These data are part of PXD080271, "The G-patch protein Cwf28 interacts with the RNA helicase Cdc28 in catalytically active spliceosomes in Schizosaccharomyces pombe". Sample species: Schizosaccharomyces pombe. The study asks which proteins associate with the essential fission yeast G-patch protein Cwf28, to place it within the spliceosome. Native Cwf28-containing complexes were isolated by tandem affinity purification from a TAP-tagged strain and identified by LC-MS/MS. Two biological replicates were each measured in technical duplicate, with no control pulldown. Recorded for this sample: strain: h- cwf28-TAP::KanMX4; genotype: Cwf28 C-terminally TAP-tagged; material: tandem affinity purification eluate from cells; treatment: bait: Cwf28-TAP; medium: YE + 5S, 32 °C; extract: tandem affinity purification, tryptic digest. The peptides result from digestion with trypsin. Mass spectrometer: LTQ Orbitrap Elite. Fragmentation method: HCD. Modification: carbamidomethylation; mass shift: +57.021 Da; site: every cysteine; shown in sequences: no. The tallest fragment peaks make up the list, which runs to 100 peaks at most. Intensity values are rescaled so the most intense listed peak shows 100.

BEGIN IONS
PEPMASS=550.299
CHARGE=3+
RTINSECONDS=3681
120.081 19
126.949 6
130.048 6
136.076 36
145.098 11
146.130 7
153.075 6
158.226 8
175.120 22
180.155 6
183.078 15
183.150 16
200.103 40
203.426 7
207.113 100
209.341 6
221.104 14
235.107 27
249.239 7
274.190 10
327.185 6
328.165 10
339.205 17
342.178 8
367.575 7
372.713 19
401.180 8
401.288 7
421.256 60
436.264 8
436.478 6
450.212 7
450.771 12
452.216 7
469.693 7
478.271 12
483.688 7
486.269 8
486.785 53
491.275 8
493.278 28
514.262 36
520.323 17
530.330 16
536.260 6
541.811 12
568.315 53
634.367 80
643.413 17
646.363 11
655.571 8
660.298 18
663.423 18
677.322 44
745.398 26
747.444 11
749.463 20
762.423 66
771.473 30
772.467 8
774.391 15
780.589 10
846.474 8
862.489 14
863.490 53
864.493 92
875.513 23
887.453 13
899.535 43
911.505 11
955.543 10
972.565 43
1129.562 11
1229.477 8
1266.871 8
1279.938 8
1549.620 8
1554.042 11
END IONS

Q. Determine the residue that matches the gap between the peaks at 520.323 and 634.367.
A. The observed gap, 114.044, agrees with the residue mass of asparagine (N), 114.043.

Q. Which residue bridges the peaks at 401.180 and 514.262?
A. Here the gap is 113.082, a match for leucine or isoleucine (L/I) with its residue mass of 113.084.

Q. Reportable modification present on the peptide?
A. The answer is no.

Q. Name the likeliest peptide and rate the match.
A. ATNNIYPLQNVFVR
Confidence in the match: 0.99

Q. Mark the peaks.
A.
634.37,y5
762.42,y6
421.26,y3
486.79,y8++
568.32,y9++
677.32,b6
972.57,y8
136.08,imm Y
514.26,b5
745.40,y6-NH3
875.51,y7
175.12,y1
120.08,imm F
660.30,b6-NH3
339.21,int PLQ
520.32,y4
774.39,b7
887.45,b8
478.27,y8-NH3++
145.10,a2
1129.56,b10
955.54,y8-NH3
274.19,y2
342.18,int NNI
486.27,a5
401.18,b4

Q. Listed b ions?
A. b4, b5, b6, b7, b8 and b10.

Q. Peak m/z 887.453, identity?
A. m/z 887.453 is due to b8, that is, the first 8 residues (ATNNIYPL), charge 1+.

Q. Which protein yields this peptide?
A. Small ribosomal subunit protein eS1A (rps101, Q09781), residues 200 to 213.